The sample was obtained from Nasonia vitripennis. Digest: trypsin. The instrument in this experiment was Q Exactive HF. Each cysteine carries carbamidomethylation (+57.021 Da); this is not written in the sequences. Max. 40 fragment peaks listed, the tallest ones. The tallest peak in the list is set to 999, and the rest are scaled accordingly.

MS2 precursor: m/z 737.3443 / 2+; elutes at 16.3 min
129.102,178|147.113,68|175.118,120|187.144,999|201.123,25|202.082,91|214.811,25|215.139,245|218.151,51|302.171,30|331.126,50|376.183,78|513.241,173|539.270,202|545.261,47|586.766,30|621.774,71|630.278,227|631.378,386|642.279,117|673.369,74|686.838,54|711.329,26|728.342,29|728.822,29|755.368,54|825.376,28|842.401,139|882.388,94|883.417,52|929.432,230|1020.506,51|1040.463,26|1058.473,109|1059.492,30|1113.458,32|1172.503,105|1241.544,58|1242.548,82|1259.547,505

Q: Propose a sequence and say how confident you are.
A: TISNESSLEHNDK (99%)

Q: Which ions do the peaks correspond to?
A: 147.11 y1 | 376.18 y3 | 513.24 y4 | 642.28 y5 | 755.37 y6 | 842.40 y7 | 929.43 y8 | 1058.47 y9 | 586.77 y10^2+ | 1259.55 y11 | 630.28 y11^2+ | 215.14 b2 | 302.17 b3 | 545.26 b5 | 129.10 y1-18 | 825.38 y7-17 | 1040.46 y9-18 | 1241.54 y11-18 | 187.14 a2 | 728.34 parent-18^2+ | 201.12 int. IS | 202.08 int. SN | 331.13 int. SNE | 1242.55 y11-18 13C

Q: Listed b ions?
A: b2, b3 and b5.

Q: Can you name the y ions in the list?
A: y1, y3, y4, y5, y6, y7, y8, y9, y10 and y11.

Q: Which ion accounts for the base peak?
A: The peak at m/z 187.144 is assigned to a2, which represents the first 2 residues (TI), charge 1+, minus CO.